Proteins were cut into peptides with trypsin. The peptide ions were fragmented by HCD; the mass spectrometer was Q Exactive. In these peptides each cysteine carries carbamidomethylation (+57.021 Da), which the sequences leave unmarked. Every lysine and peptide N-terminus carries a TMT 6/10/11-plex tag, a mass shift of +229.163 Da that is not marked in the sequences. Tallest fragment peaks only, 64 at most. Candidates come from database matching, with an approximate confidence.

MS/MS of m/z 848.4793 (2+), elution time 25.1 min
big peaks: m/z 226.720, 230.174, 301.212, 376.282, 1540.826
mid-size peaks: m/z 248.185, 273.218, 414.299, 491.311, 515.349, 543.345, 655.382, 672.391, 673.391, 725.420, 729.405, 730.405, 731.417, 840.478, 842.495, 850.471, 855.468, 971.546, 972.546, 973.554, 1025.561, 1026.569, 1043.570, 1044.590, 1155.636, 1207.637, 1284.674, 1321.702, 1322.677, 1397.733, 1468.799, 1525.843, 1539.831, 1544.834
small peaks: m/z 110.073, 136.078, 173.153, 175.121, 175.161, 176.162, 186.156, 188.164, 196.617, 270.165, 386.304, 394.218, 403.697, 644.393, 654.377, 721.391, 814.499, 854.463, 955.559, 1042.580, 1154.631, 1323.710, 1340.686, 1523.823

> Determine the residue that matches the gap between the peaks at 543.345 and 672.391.
The separation is 129.046, consistent with glutamate (E) at residue mass 129.043.

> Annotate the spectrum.
Imm-Y 136.078
intact tag 230.174
a1 273.218
b1 301.212
y1 376.282
a2 386.304
b2 414.299
y2 491.311
a3 515.349
b3 543.345
a4 644.393
y3 654.377
b4 672.391
y4 725.420
b5 729.405
a6 814.499
b6 842.495
y5 854.463
b7 971.546
b8 1042.580

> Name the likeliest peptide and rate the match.
ALEEGIEAYDK
Certainty: 99%

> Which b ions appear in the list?
b1, b2, b3, b4, b5, b6, b7 and b8.

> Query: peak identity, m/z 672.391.
m/z 672.391, ion b4, the first 4 residues (ALEE), charge 1+.

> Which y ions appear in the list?
y1, y2, y3, y4 and y5.